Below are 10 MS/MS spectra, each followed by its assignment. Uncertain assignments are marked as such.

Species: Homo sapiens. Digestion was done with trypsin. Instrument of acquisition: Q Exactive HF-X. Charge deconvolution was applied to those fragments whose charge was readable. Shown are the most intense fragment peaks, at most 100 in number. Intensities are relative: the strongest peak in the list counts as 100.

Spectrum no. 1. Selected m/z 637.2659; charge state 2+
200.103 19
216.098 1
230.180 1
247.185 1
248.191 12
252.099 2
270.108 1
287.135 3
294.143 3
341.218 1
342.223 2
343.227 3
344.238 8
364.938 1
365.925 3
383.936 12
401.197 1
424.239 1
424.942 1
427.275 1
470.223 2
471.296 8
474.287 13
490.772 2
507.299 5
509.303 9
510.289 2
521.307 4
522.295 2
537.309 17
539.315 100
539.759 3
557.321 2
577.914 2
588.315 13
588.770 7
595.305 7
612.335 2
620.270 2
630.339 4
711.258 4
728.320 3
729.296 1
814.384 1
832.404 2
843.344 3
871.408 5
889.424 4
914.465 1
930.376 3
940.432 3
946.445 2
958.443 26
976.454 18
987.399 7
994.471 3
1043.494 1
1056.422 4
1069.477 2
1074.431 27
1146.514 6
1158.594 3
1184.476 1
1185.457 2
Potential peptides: {"AQSGSDSS(ph)PEPK(+4)": "medium", "AQSGSDS(ph)SPEPK(+4)": "very low"}
Same sequence; the site is what is uncertain.
Protein: Serine/arginine repetitive matrix protein 2 (SRRM2, Q9UQ35)
Species: Homo sapiens
Annotation, taking the likeliest candidate:
* 248.191 = y2+
* 474.287 = y4+
* 728.320 = y6+
* 843.344 = y7+
* 930.376 = y8+
* 987.399 = y9+
* 1074.431 = y10+
* 200.103 = b2+
* 287.135 = b3+
* 230.180 = y2-H2O+
* 630.339 = y6-H3PO4+
* 832.404 = y8-H3PO4+
* 889.424 = y9-H3PO4+
* 976.454 = y10-H3PO4+
* 1056.422 = y10-H2O+
* 1184.476 = y11-H2O+
* 1185.457 = y11-NH3+
* 270.108 = b3-NH3+

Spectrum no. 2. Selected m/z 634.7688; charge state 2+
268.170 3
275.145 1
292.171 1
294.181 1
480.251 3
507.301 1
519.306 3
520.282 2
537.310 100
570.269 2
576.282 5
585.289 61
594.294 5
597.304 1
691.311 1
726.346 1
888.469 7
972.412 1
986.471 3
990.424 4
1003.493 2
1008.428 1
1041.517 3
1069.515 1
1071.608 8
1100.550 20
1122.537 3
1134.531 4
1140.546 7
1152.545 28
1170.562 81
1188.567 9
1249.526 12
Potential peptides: {"ER(+6)ESS(ph)NPSDR(+6)": "low", "ER(+6)ES(ph)SNPSDR(+6)": "very low"}
Same sequence; the site is what is uncertain.
Protein: RNA-binding motif protein, X-linked 2 (RBMX2, Q9Y388)
Species: Homo sapiens
Annotation, taking the likeliest candidate:
* 480.251 = y4+
* 594.294 = y5+
* 292.171 = b2+
* 576.282 = y5-H2O+
* 1041.517 = y9-H3PO4+
* 275.145 = b2-NH3+
* 691.311 = b6-H3PO4+
* 990.424 = b9-H3PO4+

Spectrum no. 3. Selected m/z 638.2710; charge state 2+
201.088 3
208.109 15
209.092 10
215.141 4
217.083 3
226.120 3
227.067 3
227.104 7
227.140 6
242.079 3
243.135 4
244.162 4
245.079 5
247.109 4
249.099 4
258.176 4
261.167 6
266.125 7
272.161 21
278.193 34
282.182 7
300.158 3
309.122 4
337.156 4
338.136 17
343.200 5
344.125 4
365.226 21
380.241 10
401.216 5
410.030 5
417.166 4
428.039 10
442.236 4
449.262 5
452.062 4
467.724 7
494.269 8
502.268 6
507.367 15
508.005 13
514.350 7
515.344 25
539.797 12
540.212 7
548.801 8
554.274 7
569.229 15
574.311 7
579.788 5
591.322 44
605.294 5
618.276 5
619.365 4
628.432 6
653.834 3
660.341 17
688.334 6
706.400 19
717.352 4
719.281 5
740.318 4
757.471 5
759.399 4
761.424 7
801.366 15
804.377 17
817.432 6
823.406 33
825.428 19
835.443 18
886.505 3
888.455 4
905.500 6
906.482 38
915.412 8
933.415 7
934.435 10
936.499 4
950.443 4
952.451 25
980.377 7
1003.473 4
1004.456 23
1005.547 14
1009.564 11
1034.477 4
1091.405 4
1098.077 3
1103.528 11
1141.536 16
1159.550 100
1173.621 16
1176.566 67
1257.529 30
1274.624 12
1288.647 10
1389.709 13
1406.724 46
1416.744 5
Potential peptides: {"QPEYS(ph)PESPR(+6)": "high"}
Modified residues: phosphorylation on S5 and a heavy SILAC label on R10
Protein: Coiled-coil domain-containing protein 86 (CCDC86, Q9H6F5)
Species: Homo sapiens
Annotation:
* 278.193 = y2+
* 365.226 = y3+
* 494.269 = y4+
* 591.322 = y5+
* 226.120 = b2+
* 261.167 = y2-NH3+
* 660.341 = y6-H3PO4+
* 740.318 = y6-H2O+
* 823.406 = y7-H3PO4+
* 952.451 = y8-H3PO4+
* 208.109 = b2-H2O+
* 209.092 = b2-NH3+
* 337.156 = b3-H2O+
* 338.136 = b3-NH3+

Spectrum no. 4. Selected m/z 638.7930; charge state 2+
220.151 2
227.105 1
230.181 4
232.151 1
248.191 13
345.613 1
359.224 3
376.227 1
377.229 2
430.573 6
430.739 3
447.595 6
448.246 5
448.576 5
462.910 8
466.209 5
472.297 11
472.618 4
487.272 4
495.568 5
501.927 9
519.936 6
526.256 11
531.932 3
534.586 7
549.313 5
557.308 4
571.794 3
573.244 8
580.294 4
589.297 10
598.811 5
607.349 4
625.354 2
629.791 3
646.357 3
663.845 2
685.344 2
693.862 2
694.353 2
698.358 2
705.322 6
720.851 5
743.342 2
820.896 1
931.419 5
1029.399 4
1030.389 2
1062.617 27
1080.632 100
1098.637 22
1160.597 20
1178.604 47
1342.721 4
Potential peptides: {"R(+6)GS(ph)R(+6)SS(ph)PEPK(+4)": "low", "R(+6)GSR(+6)S(ph)S(ph)PEPK(+4)": "very low", "R(+6)GS(ph)R(+6)S(ph)SPEPK(+4)": "very low"}
Same sequence; the site is what is uncertain.
Annotation, taking the likeliest candidate:
* 248.191 = y2+
* 377.229 = y3+
* 220.151 = b2+
* 1029.399 = b8+
* 230.181 = y2-H2O+
* 359.224 = y3-H2O+
* 705.322 = b6-H3PO4+
* 931.419 = b8-H3PO4+
* 466.209 = b8-H3PO4++
* 629.791 = parent-H2O++

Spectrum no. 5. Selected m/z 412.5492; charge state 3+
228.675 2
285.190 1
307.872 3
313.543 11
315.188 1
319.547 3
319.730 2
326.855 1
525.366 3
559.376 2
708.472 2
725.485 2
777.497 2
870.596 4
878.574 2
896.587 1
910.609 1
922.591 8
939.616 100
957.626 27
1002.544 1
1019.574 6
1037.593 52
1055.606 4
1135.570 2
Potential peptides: not identified

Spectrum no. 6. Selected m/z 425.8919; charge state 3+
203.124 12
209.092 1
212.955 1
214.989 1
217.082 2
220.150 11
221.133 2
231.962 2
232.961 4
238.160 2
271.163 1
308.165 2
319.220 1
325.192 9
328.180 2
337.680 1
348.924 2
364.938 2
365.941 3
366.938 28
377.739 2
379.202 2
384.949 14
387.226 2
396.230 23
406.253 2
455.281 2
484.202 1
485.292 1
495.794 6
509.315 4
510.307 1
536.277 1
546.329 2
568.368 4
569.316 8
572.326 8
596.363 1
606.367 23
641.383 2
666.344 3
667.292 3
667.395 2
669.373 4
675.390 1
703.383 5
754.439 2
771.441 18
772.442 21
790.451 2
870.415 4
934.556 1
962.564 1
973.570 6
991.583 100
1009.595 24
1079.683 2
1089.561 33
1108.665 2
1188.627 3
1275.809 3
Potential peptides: {"SVGR(+6)PS(ph)PLASGR(+6)": "high"}
Modified residues: a heavy SILAC label on R4, phosphorylation on S6 and a heavy SILAC label on R12
Protein: USP6 N-terminal-like protein (USP6NL, Q92738)
Species: Homo sapiens
Annotation:
* 238.160 = y2+
* 325.192 = y3+
* 396.230 = y4+
* 509.315 = y5+
* 606.367 = y6+
* 870.415 = y8+
* 1089.561 = y10+
* 1188.627 = y11+
* 406.253 = b4+
* 220.150 = y2-H2O+
* 221.133 = y2-NH3+
* 308.165 = y3-NH3+
* 379.202 = y4-NH3+
* 675.390 = y7-H3PO4+
* 772.442 = y8-H3PO4+
* 934.556 = y9-H3PO4+
* 991.583 = y10-H3PO4+
* 536.277 = y10-H2O++
* 485.292 = b5-H2O+
* 572.326 = b6-H3PO4+
* 669.373 = b7-H3PO4+
* 319.220 = int(VGR(+6))
* 484.202 = int(GR(+6)PS(ph))

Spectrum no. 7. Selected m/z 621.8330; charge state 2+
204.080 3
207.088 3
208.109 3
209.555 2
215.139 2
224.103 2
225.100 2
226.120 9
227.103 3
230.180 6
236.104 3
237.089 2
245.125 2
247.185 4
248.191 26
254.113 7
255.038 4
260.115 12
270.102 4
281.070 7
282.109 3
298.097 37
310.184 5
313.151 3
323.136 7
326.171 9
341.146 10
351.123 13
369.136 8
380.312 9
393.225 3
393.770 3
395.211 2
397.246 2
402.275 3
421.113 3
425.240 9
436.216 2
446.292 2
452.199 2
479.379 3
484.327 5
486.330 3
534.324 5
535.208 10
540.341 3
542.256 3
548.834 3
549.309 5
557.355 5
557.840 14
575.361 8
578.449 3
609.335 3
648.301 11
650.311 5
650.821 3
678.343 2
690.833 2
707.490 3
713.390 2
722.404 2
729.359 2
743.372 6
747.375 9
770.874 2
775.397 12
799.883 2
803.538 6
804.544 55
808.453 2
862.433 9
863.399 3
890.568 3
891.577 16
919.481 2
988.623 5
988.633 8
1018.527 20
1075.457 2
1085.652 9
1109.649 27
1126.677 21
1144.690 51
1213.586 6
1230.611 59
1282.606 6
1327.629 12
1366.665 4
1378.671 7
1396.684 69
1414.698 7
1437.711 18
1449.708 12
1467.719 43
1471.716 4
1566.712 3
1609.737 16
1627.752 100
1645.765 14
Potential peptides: {"SS(ph)PSPEVVK(+4)PK(+4)": "low", "S(ph)SPSPEVVK(+4)PK(+4)": "low"}
Same sequence; the site is what is uncertain.
Protein: Probable JmjC domain-containing histone demethylation protein 2C (JMJD1C, Q15652)
Species: Homo sapiens
Annotation, taking the likeliest candidate:
* 248.191 = y2+
* 380.312 = y3+
* 479.379 = y4+
* 578.449 = y5+
* 707.490 = y6+
* 804.544 = y7+
* 891.577 = y8+
* 446.292 = y8++
* 988.623 = y9+
* 255.038 = b2+
* 230.180 = y2-H2O+
* 393.770 = y7-H2O++
* 254.113 = b3-H3PO4+
* 341.146 = b4-H3PO4+
* 421.113 = b4-H2O+

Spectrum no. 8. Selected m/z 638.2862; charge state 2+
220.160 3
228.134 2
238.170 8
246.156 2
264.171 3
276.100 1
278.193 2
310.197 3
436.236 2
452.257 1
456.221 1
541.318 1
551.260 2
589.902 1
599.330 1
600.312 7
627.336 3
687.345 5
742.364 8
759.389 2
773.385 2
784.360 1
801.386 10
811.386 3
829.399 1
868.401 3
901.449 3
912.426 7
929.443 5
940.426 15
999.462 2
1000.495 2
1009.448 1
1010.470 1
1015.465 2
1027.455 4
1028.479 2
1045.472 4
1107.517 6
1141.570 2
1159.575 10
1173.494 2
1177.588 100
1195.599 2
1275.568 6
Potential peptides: {"R(+6)FPGYDS(ph)ESK(+4)": "fairly high", "R(+6)FPGYDSES(ph)K(+4)": "very low"}
Same sequence; the site is what is uncertain.
Modified residues: a heavy SILAC label on R1, phosphorylation on S7 and a SILAC label on K10
Protein: Large ribosomal subunit protein uL18 (RPL5, P46777)
Species: Homo sapiens
Annotation, taking the likeliest candidate:
* 238.170 = y2+
* 310.197 = b2+
* 627.336 = b5+
* 742.364 = b6+
* 220.160 = y2-H2O+
* 436.236 = y4-H3PO4+
* 551.260 = y5-H3PO4+
* 868.401 = y8-H3PO4+
* 1015.465 = y9-H3PO4+
* 811.386 = b7-H3PO4+
* 940.426 = b8-H3PO4+
* 1027.455 = b9-H3PO4+
* 1275.568 = parent+

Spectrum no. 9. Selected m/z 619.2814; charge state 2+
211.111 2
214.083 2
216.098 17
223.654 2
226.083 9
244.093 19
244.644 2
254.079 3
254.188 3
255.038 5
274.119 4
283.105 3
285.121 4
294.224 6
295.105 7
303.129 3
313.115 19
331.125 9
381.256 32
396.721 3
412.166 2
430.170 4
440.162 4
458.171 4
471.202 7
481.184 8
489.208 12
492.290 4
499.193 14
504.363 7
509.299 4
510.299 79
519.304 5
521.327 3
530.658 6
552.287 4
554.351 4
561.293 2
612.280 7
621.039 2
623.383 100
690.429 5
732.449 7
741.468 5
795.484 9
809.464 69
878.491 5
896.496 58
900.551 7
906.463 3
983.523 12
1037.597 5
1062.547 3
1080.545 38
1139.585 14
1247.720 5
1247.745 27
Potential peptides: {"S(ph)SSSWIESLR(+6)": "low", "SS(ph)SSWIESLR(+6)": "low"}
Same sequence; the site is what is uncertain.
Protein: Phospholipid-transporting ATPase ID (ATP8B2, P98198)
Species: Homo sapiens
Annotation, taking the likeliest candidate:
* 294.224 = y2+
* 381.256 = y3+
* 510.299 = y4+
* 623.383 = y5+
* 809.464 = y6+
* 896.496 = y7+
* 983.523 = y8+
* 255.038 = b2+
* 492.290 = y4-H2O+
* 396.721 = y6-NH3++
* 878.491 = y7-H2O+
* 244.093 = b3-H3PO4+
* 331.125 = b4-H3PO4+
* 274.119 = int(SW)

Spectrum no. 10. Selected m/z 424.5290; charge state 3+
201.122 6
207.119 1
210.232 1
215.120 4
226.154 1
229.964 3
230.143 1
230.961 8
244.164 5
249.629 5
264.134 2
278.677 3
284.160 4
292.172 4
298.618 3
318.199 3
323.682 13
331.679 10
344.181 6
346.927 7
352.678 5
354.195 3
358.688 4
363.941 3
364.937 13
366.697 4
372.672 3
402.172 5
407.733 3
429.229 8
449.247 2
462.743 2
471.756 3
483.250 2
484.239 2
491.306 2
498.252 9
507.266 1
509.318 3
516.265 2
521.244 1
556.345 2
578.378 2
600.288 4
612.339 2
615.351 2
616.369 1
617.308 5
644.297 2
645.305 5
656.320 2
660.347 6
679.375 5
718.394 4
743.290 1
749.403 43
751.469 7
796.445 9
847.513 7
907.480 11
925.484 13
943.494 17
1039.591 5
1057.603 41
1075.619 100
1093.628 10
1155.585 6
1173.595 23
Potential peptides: unknown